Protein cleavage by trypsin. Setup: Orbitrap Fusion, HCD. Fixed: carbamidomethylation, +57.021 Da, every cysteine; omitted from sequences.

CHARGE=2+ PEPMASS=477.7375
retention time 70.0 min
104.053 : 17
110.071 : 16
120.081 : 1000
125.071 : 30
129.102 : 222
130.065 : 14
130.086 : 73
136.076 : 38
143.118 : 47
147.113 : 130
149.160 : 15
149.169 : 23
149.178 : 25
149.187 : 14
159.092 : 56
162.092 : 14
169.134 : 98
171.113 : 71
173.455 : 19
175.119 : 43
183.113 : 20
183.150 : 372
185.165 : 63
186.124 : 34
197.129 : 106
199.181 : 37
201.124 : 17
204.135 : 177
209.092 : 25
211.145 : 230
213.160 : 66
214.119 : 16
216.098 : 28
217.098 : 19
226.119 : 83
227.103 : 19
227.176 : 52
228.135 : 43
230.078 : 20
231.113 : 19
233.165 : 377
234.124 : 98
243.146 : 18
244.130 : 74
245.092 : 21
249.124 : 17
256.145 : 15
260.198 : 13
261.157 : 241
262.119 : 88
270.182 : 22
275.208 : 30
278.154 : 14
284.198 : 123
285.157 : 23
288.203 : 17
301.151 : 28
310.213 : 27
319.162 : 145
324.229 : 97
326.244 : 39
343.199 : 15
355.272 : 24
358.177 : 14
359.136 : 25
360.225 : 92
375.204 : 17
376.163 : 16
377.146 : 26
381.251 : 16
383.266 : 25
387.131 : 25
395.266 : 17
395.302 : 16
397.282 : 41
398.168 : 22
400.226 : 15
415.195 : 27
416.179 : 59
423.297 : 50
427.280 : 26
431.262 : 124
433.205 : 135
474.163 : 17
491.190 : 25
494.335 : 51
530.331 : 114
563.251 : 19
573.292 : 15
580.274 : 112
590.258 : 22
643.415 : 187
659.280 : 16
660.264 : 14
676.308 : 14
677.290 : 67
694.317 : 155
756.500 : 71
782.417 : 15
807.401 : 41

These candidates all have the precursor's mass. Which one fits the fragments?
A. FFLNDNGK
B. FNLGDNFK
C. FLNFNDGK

C, peptide FLNFNDGK.

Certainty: secure
Ion assignments: 147.113 [y1], 204.135 [y2], 319.162 [y3], 433.205 [y4], 580.274 [y5], 694.317 [y6], 807.401 [y7], 261.157 [b2], 375.204 [b3], 129.102 [y1-H2O], 130.086 [y1-NH3], 186.124 [y2-H2O], 301.151 [y3-H2O], 415.195 [y4-H2O], 416.179 [y4-NH3], 563.251 [y5-NH3], 676.308 [y6-H2O], 677.290 [y6-NH3], 358.177 [b3-NH3], 233.165 [a2], 228.135 [internal LN], 230.078 [internal ND], 234.124 [internal NF-CO], 262.119 [internal NF], 376.163 [internal NFN], 377.146 [internal FND], 491.190 [internal NFND], 120.081 [imm(F)]
Probably co-isolated: VPIIVAVNK (2+), giving 197.129 [b2], 310.213 [b3], 360.225 [y3], 423.297 [b4], 431.262 [y4], 530.331 [y5], 643.415 [y6], 756.500 [y7]